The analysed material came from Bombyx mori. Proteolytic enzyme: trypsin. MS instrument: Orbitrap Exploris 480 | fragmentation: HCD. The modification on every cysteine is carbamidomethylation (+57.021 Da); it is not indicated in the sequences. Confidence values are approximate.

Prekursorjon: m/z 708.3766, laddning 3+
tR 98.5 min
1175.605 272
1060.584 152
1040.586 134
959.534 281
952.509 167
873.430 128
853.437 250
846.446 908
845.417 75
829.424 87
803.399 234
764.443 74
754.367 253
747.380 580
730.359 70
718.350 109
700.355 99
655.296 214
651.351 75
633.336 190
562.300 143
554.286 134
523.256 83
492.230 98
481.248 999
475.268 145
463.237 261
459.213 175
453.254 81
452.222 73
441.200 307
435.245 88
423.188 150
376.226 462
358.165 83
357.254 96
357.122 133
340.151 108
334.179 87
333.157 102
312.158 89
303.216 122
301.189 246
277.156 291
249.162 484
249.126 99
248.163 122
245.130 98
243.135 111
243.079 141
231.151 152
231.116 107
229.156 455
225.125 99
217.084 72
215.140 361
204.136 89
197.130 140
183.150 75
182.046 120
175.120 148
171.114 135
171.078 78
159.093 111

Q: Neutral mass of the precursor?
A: Result 2122.108 Da; calc: (m/z − 1.00728) × 3.

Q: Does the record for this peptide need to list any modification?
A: Negative.

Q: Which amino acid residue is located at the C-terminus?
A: Residue: lysine (K).

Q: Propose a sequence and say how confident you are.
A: IYIKPPEQAMVVVYDETK
Probability: 0.99
Other possibilities: nothing close

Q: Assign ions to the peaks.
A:
* 248.163 = y2
* 249.162 = a2
* 277.156 = b2
* 492.230 = y4
* 655.296 = y5
* 754.367 = y6
* 803.399 = y14^2
* 853.437 = y7
* 952.509 = y8
* 1040.586 = b9

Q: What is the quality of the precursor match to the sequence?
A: The mass error is +2.8 ppm, as the calculated m/z is 708.3746.